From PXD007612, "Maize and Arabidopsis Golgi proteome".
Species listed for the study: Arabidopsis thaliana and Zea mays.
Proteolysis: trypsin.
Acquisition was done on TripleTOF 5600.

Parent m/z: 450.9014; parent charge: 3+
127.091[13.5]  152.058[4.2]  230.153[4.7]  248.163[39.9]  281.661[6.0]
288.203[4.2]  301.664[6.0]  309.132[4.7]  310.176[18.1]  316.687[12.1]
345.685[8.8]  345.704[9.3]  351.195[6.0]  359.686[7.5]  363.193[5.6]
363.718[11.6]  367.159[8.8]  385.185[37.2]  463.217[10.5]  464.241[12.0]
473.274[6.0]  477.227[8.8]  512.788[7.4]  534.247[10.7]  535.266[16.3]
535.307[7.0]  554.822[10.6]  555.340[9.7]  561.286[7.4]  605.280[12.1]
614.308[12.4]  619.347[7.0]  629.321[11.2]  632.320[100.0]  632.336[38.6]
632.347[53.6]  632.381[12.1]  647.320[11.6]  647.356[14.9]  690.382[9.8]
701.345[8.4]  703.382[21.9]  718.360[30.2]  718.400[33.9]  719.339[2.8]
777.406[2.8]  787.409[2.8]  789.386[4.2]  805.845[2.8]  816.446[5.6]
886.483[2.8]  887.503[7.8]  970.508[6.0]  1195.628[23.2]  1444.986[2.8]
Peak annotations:
- 288.203: y2
- 316.687: y6(2+)
- 351.195: y7-H2O(2+)
- 632.381: y6
- 719.339: b7
Top candidate: NDTSTISATTALR [possible]